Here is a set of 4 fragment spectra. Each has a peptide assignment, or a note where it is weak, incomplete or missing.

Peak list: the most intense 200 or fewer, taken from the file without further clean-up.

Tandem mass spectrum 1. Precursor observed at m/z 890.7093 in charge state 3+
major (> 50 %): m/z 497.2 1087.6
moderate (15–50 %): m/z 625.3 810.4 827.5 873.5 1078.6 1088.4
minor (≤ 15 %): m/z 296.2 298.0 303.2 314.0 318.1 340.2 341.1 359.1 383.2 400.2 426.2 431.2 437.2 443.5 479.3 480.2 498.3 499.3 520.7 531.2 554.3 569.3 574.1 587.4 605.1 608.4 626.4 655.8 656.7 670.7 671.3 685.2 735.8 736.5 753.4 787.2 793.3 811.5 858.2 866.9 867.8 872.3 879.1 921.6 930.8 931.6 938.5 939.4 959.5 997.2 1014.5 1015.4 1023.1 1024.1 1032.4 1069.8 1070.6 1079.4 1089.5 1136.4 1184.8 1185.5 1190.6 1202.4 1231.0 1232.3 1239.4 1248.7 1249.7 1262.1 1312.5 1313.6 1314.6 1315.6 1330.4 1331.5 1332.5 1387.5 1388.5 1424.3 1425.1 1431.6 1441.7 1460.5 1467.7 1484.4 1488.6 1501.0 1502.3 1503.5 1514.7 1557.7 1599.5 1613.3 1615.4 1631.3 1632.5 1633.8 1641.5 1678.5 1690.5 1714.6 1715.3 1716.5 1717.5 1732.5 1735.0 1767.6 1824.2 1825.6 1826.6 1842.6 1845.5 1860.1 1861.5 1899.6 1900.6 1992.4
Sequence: (ac)-EDGNEEDKENQGDETQGQQPPQR
Confidence in the match: moderate
Peak labels: 303.2: y2, 400.2: y3, 497.2: y4, 625.3: y5, 753.4: y6, 810.4: y7, 938.5: y8, 670.7: y12++, 1202.4: b10, 1330.4: b11, 866.9: b15++, 930.8: b16++, 959.5: b17++, 1023.1: b18++, 1087.6: b19++, 1136.4: b20++, 1248.7: b22++, 569.3: b5-H2O, 1312.5: b11-H2O, 656.7: b11-H2O++, 1014.5: b18-H2O++, 1078.6: b19-H2O++, 858.2: b15-H2O++ or b15-NH3++, 498.3: y4 iso1, 626.4: y5 iso1, 811.5: y7 iso1, 939.4: y8 iso1, 1313.6: b11-H2O iso1, 1331.5: b11 iso1

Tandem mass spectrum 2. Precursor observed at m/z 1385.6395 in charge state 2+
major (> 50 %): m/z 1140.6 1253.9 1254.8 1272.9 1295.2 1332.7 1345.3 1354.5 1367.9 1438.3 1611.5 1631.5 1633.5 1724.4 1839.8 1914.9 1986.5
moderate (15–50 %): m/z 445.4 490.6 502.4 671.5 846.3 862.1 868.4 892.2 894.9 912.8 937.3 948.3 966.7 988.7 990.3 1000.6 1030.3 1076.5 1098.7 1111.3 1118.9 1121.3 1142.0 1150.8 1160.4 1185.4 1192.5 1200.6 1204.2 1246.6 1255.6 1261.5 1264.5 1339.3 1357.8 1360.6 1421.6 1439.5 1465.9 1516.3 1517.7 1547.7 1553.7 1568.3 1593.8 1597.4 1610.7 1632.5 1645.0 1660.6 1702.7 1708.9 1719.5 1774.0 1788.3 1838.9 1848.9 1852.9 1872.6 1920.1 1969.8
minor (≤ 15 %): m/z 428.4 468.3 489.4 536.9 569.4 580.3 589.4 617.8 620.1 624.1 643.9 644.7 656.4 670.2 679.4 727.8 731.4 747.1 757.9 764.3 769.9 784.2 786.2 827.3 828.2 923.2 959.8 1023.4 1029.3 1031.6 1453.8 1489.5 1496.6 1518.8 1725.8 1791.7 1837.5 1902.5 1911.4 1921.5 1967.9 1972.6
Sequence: LLEDGE(me)DFNLGDALDSSNSM(ox)QTIQK
Confidence in the match: very weak
Alternative assignments: LLE(me)DGEDFNLGDALDSSNSM(ox)QTIQK (very weak); LLED(me)GEDFNLGDALDSSNSM(ox)QTIQK (very weak); LLEDGED(me)FNLGDALDSSNSM(ox)QTIQK (very weak)
Peak labels under the best match: 489.4: y4, 764.3: y6, 1254.8: y11, 1367.9: y12, 1553.7: y14, 1610.7: y15, 1150.8: y21++, 1272.9: y23++, 671.5: b6, 786.2: b7, 1160.4: b10, 1332.7: b12, 1593.8: y15-NH3, 1967.9: y18-NH3, 1200.6: b11-NH3

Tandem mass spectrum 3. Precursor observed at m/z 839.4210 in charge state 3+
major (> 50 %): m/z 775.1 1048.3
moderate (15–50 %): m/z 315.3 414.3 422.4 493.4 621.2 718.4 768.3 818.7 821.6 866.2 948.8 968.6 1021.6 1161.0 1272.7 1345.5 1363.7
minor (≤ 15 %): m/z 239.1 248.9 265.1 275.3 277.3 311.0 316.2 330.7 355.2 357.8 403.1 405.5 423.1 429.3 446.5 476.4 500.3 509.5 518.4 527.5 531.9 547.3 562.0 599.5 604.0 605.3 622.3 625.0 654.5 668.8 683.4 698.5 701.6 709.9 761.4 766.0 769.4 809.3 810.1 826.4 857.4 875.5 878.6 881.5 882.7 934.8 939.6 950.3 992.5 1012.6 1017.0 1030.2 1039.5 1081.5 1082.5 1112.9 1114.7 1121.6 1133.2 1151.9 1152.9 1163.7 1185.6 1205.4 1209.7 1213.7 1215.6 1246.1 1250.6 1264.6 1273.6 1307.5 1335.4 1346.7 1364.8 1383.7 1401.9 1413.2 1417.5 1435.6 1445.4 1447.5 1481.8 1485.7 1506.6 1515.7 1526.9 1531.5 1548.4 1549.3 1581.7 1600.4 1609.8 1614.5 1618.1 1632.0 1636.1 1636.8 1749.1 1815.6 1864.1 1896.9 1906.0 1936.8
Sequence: (+26)-AVTGYKDPYTGQQISLFQAM(ox)QK
Confidence in the match: moderate
Peak labels: 275.3: y2, 422.4: y3, 493.4: y4, 621.2: y5, 768.3: y6, 881.5: y7, 968.6: y8, 1209.7: y10, 605.3: y10++, 878.6: y15++, 1161.0: y20++, 518.4: b5, 761.4: b7, 1021.6: b9, 562.0: b10++, 1307.5: b12, 654.5: b12++, 1435.6: b13, 718.4: b13++, 775.1: b14++, 818.7: b15++, 948.8: b17++, 1012.6: b18++, 1048.3: b19++, 1121.6: b20++, 1185.6: b21++, 476.4: y4-NH3, 500.3: b5-H2O, 766.0: b14-H2O++, 866.2: b16-H2O++, 939.6: b17-H2O++, 1039.5: b19-H2O++ or b19-NH3++, 1081.5: y9 or y18++, 622.3: y5 iso1, 769.4: y6 iso1

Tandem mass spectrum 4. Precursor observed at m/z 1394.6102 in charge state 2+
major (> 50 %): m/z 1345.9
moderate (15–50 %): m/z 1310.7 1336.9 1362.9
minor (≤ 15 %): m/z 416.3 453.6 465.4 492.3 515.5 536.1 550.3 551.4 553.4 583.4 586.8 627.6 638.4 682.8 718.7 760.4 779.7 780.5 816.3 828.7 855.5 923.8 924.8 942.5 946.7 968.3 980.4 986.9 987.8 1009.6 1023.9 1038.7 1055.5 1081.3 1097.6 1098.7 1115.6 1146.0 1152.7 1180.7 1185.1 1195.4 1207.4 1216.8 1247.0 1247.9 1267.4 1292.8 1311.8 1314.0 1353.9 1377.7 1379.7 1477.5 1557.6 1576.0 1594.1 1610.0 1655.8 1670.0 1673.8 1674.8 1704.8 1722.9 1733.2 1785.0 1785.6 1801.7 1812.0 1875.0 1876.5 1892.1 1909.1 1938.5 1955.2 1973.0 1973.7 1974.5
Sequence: TSVLGGGEDGIEPVS(ph)PPEGM(ox)TEPGHSR
Confidence in the match: weak
Alternative assignments: TSVLGGGEDGIEPVS(ph)PPEGMTEP(ox)GHSR (very weak)
Peak labels under the best match: 553.4: y5, 1310.7: y12, 1477.5: y13, 1673.8: y15, 1973.0: y18, 816.3: b9, 1115.6: b12, 1801.7: b18, 1292.8: y12-H2O, 1379.7: y13-H3PO4, 1704.8: y16-H3PO4, 1875.0: y18-H3PO4, 855.5: b10-H2O, 1097.6: b12-H2O, 1345.9: p-H3PO4++, 1674.8: y15 iso1

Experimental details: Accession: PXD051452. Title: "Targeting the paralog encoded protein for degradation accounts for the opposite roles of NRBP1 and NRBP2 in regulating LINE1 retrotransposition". Sample from Homo sapiens. The study asks how the paralogous pseudokinases NRBP1 and NRBP2 regulate LINE1 retrotransposition. Endogenous NRBP1/2 was immunoprecipitated from MCF-7 cells with an antibody recognising both proteins and compared with a normal rabbit IgG control, in three replicates, to define the interactome. CHAPS lysis, anti-NRBP1/2 or IgG immunoprecipitation on Protein G Dynabeads, 4–12% Bis-Tris gel, in-gel trypsin digestion; nanoLC C18 on LTQ Orbitrap XL (TOP5) or Orbitrap Elite (TOP25), data-dependent acquisition. Protease: trypsin. Low-resolution MS/MS; allow 0.5 m/z on fragment masses.